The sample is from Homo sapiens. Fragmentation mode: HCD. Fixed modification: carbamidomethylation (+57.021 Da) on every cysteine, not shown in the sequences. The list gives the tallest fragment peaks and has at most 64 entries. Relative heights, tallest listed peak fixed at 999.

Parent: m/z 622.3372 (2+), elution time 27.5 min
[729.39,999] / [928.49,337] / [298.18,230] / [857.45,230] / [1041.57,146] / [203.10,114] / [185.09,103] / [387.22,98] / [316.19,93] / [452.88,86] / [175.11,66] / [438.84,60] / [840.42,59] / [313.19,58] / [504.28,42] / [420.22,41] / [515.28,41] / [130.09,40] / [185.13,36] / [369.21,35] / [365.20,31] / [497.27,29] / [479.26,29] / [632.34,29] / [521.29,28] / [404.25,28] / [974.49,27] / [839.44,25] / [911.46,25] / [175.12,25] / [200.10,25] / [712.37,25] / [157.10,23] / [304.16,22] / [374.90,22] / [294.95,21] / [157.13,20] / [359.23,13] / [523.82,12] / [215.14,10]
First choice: TTLAQPQSLER
Match confidence: firm, 99%
Other candidates: none found
PTMs: none
Chemical formula: C52H90N16O19
Calculated mass: 1242.6568 Da
Precursor mass error: +2.4 ppm
Backbone bonds with an ion: 8 of 10
Protein: UBX domain-containing protein 6 (UBXN6, Q9BZV1)
Residues: 245-255
Measured neutral mass: 1242.660 Da
Ion assignments: 157.13 is LA-CO internal; 175.11 is a2+; 175.12 is y1+; 185.09 is b2-H2O+; 185.13 is LA internal; 200.10 is AQ internal; 203.10 is b2+; 215.14 is TL internal; 298.18 is b3-H2O+; 304.16 is y2+; 313.19 is LAQ internal; 316.19 is b3+; 359.23 is a4+; 365.20 is y6++; 369.21 is b4-H2O+; 387.22 is b4+; 420.22 is y7-H2O++; 497.27 is b5-H2O+; 504.28 is y4+; 515.28 is b5+; 521.29 is y9++; 632.34 is y5+; 712.37 is y6-NH3+; 729.39 is y6+; 839.44 is y7-H2O+; 840.42 is y7-NH3+; 857.45 is y7+; 911.46 is y8-NH3+; 928.49 is y8+; 1041.57 is y9+